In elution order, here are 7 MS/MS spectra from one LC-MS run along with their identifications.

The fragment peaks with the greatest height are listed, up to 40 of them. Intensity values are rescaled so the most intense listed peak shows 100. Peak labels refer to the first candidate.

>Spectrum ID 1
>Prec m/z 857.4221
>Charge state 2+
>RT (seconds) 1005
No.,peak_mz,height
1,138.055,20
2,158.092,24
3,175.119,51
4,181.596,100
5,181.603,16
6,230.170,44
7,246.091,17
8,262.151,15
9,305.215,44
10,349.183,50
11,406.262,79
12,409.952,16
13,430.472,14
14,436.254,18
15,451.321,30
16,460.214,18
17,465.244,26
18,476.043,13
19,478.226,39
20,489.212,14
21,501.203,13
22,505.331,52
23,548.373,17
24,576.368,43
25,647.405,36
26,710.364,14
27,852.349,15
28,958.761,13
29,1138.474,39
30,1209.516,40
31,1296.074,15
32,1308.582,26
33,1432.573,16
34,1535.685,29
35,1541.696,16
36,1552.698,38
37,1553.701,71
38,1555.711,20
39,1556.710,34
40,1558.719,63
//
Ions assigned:
  406.262 b1
  505.331 b2
  175.119 y1
  349.183 y3
  305.215 cleaved tag
  576.368 b3
  1209.516 y11
  478.226 y4
  1138.474 y10
  647.405 b4
  1308.582 y12
  158.092 y1-17
  460.214 y4-18
  548.373 a3
  246.091 int NM
  262.151 y2
  852.349 y7
Top hit: [+304.2071]-TVAATNMNEESSR (confidence 99%)
PTMs: a TMTpro tag on the N-terminus; Precursor mass error: -1.6 ppm

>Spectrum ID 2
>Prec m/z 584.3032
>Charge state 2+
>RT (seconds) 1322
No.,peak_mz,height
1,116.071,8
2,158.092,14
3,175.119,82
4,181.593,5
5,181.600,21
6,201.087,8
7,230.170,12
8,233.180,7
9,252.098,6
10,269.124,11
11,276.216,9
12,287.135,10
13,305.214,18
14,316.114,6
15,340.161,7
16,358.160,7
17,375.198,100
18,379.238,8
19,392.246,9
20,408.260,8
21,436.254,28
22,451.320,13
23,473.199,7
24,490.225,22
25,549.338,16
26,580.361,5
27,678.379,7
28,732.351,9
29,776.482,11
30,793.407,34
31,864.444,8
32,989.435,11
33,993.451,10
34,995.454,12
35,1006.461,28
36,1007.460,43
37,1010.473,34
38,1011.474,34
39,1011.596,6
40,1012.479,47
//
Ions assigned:
  375.198 y3
  175.119 y1
  793.407 b4
  436.254 b1
  490.225 y4
  305.214 cleaved tag
  549.338 b2
  158.092 y1-17
  287.135 y2-17
  732.351 y6
  201.087 int AE
  864.444 b5
  408.260 a1
  473.199 y4-17
  358.160 int IED
  678.379 b3
  316.114 int EDA
Top hit: [+304.2071]-MIEDAER (confidence 99%)
PTMs: a TMTpro tag on the N-terminus; Precursor mass error: -0.7 ppm

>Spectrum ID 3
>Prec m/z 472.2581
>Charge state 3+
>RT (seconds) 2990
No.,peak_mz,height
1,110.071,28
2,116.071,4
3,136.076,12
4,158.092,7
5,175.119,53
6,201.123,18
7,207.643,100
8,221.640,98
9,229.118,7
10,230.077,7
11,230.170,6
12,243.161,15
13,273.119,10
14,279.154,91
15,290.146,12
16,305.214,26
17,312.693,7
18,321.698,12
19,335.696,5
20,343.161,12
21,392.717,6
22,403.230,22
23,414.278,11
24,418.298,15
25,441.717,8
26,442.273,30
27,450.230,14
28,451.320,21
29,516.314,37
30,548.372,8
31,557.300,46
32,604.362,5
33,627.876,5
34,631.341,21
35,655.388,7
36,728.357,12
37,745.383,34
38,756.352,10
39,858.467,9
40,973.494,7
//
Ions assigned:
  221.640 b1(2+)
  279.154 b2(2+)
  175.119 y1
  557.300 b2
  516.314 y4
  745.383 y6
  442.273 b1
  110.071 H immonium
  305.214 cleaved tag
  403.230 y3
  631.341 y5
  201.123 int DL-28
  450.230 b5(2+)
  728.357 y6-17
  290.146 y2
  343.161 int DLN
  414.278 a1
  273.119 y2-17
  858.467 y7
  441.717 b5-17(2+)
  230.077 int ND
  973.494 y8
  158.092 y1-17
  229.118 int DL
  392.717 b4(2+)
  335.696 b3(2+)
Top hit: [+304.2071]-HDLNDLIDR (confidence 99%)
PTMs: a TMTpro tag on the N-terminus; Precursor mass error: -0.9 ppm

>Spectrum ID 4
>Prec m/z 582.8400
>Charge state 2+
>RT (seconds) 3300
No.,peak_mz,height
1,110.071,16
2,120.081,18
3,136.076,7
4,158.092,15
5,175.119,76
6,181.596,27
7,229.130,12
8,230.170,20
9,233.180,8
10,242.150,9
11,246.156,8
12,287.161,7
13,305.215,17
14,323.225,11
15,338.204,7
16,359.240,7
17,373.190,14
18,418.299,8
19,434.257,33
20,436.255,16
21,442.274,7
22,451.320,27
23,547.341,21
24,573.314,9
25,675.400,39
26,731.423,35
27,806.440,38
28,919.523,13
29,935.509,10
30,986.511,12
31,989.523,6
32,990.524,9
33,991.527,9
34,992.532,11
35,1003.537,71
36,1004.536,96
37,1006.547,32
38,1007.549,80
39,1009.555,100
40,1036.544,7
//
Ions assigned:
  175.119 y1
  675.400 b3
  806.440 b4
  731.423 y6
  434.257 b1
  547.341 b2
  305.215 cleaved tag
  158.092 y1-17
  373.190 int IQM
  919.523 b5
  229.130 y2-17
  246.156 y2
  359.240 y3
Top hit: [+304.2071]-EIQMLAR (confidence 99%)
PTMs: a TMTpro tag on the N-terminus; Precursor mass error: -0.2 ppm

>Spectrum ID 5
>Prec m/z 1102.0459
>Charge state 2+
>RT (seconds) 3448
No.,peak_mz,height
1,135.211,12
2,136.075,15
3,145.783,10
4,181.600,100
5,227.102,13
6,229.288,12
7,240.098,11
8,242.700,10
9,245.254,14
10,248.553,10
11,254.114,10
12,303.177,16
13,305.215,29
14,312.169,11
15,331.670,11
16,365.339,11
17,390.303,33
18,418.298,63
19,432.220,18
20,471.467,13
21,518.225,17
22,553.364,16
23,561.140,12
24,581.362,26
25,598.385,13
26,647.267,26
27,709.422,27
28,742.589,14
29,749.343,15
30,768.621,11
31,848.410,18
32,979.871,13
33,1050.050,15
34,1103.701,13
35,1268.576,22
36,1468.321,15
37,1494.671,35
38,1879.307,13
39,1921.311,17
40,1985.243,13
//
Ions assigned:
  418.298 b1
  1494.671 y12
  390.303 a1
  305.215 cleaved tag
  709.422 b3
  647.267 int PEYQE
  581.362 b2
  1268.576 y10
  432.220 y3
  848.410 y7
  518.225 int YQPE
  553.364 a2
  303.177 y2
  136.075 Y immonium
  749.343 y6
Top hit: [+304.2071]-LYQPEYQEVSTEEQR (confidence 99%)
PTMs: a TMTpro tag on the N-terminus; Precursor mass error: +0.3 ppm

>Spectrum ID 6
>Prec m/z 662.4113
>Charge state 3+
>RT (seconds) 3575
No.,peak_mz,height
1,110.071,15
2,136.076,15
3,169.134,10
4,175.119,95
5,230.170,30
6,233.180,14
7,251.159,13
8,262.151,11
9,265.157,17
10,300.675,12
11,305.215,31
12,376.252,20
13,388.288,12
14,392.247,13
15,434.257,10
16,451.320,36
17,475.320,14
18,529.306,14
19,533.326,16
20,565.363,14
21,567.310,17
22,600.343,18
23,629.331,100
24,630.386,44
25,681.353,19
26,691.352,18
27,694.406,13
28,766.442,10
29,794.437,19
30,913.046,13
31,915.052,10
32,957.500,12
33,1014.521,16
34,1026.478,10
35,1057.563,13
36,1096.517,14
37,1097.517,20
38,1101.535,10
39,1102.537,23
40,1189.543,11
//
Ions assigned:
  451.320 y1
  305.215 cleaved tag
  376.252 b1
  565.363 y2
  475.320 b2
Top hit: [+304.2071]-AVVK[+304.2071]LEGDNK[+304.2071] (confidence 90%)
PTMs: a TMTpro tag on the N-terminus, a TMTpro tag on K4 and a TMTpro tag on K10; Precursor mass error: -0.9 ppm

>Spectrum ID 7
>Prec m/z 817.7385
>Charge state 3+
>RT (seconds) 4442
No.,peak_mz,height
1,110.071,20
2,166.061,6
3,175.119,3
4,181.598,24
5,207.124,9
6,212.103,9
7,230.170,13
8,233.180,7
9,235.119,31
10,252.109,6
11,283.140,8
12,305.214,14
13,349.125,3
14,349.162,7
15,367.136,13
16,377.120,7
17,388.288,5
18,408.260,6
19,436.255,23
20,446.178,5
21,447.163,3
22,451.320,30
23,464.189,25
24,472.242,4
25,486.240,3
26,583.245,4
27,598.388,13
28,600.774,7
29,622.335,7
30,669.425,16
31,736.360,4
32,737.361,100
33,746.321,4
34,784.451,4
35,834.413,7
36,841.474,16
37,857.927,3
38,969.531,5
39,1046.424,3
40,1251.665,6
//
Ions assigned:
  737.361 b3
  235.119 int PH
  451.320 y1
  464.189 int DPHN
  436.255 b1
  110.071 H immonium
  669.425 y3
  841.474 y5
  305.214 cleaved tag
  598.388 y2
  367.136 int HND
  212.103 int PN
  207.124 int PH-28
  283.140 int PNA
  622.335 b2
  349.162 int PHN
  834.413 b4
  600.774 b7(2+)
  1251.665 y9
  408.260 a1
  252.109 int HN
  969.531 y6
  784.451 y4
  583.245 int PNAQGD
  857.927 y13(2+)
  486.240 b5(2+)
Top hit: [+304.2071]-MWDPHNDPNAQGDAFK[+304.2071] (confidence 99%)
PTMs: a TMTpro tag on the N-terminus and a TMTpro tag on K16; Precursor mass error: +0.1 ppm

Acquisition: This sample is of Mus musculus origin. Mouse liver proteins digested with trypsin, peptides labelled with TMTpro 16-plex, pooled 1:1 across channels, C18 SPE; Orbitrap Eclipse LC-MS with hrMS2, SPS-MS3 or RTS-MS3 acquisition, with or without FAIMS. The sample: material: liver; mixed channels: liver from 8 mouse strains (129S1/SvImJ, A/J, C57BL/6J, CAST/EiJ, NOD/ShiLtJ, NZO/HlLtJ, PWK/PhJ, WSB/EiJ). Digestion was done with trypsin. These are HCD spectra acquired on Orbitrap Eclipse.